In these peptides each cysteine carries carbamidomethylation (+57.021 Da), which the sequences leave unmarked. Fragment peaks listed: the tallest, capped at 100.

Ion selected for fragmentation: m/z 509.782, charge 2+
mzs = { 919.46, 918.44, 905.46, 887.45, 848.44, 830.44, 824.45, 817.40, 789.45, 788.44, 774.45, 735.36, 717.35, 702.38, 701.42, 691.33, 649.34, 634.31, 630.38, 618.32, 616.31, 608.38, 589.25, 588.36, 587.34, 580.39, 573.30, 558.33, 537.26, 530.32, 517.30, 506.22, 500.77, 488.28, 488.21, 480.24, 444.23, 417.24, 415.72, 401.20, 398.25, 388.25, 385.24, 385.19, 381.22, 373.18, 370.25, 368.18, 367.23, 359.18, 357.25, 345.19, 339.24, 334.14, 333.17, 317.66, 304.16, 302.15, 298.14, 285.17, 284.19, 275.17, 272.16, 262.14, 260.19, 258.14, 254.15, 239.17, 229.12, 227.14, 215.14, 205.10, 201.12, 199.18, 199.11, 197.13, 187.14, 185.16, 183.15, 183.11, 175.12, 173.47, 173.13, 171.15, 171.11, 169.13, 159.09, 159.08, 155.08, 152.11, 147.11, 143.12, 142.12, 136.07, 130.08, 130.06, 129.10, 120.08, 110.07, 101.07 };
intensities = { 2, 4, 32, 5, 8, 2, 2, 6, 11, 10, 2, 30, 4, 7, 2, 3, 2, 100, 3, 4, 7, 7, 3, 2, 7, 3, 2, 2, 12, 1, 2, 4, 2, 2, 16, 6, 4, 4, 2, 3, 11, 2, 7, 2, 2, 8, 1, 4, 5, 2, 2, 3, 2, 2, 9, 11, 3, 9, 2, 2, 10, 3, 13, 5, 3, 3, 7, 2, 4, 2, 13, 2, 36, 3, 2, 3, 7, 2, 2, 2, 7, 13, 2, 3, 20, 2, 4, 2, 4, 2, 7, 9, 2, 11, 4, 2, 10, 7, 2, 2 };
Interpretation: LGLTPGFADK (0.99)
Modifications: none; Molecular formula: C47H75N11O14; Monoisotopic mass: 1017.5495 Da; Bond coverage: 9 of 9; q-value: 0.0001
Assignments:
immonium F	120.08
y(1)-H2O	129.10
y(1)-NH3	130.08
a(2)	143.12
y(1)	147.11
int PG	155.08
b(2)	171.11
int LT-CO	187.14
int LT-H2O	197.13
int TP	199.11
int GF	205.10
int LT	215.14
int GLT-H2O	254.15
y(2)	262.14
int GLT	272.16
b(3)	284.19
int PGF	302.15
y(6)^2	317.66
y(3)	333.17
int FAD	334.14
a(4)	357.25
y(7)-H2O^2	359.18
b(4)-H2O	367.23
y(7)^2	368.18
int PGFA	373.18
b(4)	385.24
y(8)-H2O^2	415.72
y(9)-H2O^2	444.23
y(4)	480.24
int PGFAD	488.21
p-H2O^2	500.77
y(5)	537.26
y(6)-H2O	616.31
y(6)	634.31
y(7)-H2O	717.35
y(7)	735.36
y(8)-H2O	830.44
y(8)	848.44
y(9)-H2O	887.45
y(9)	905.46

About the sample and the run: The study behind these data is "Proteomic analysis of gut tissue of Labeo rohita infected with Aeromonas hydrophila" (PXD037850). The sample analysed here came from Labeo rohita. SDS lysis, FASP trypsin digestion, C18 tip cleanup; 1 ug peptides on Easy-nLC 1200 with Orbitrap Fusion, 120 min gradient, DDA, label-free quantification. enzyme=trypsin. Instrument used: Orbitrap Fusion. Fragmentation used: HCD.